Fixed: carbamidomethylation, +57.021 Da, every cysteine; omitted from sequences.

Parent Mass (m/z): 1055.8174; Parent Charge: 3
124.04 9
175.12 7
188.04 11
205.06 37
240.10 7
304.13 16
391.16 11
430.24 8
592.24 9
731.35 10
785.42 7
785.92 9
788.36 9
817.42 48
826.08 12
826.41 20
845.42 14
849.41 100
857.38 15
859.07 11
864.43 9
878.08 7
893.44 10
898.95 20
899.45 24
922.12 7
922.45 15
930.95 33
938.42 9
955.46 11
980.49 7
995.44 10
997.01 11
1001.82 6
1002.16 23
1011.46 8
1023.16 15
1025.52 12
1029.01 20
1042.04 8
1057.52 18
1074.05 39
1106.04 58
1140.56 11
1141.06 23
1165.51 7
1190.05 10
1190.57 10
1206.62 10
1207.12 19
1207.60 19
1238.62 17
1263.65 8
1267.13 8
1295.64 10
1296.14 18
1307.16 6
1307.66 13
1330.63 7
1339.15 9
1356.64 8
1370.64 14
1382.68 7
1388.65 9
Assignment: GM[+15.9949]VSSGGPVS[+79.9663]PGPVYPGGRPGAGGLM[+15.9949]PGM[+15.9949]PGTR (almost certain, 99%)
Formula: C130H210N39O45PS3
Monoisotopic mass: 3164.4243 Da
Bonds covered: 16 of 32
Order not fixed by the main ion series: G1-M2, S5-G7, P8-V9, P16-R19, P20-G21, A22-M26, P27-M29, P30-T32
Labelled peaks:
ion	m/z
y1+	175.12
b2+	205.06
b3+	304.13
b4+	391.16
y4+	430.24
b7+	592.24
y7+	731.35
b9+	788.36
y18-CH4SO++	817.42
y18++	849.41
b10-H3PO4+	857.38
y19-CH4SO++	898.95
y19-CH4SO++ 13C	899.45
y19++	930.95
y20++	980.49
b21++	995.44
y21-CH4SO++	997.01
b12-H3PO4+	1011.46
parent-H3PO4+++	1023.16
y22-CH4SO++	1025.52
y21++	1029.01
y22++	1057.52
y23-CH4SO++	1074.05
y23++	1106.04
y24-H3PO4++	1140.56
y24-H3PO4++ 13C	1141.06
y26-H3PO4++	1238.62
y27-H3PO4++	1267.13
y28-H3PO4++	1295.64
y28-H3PO4++ 13C	1296.14
y14+	1330.63
y29-H3PO4++	1339.15
b15-H3PO4+	1370.64
y30-H3PO4++	1382.68

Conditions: Taxon: Arabidopsis thaliana. Experimental condition: material: aerial parts; treatment: wind 4 m/s for 5 min; genotype: MKK1-TurboID transgenic. MS used: Orbitrap Fusion Lumos.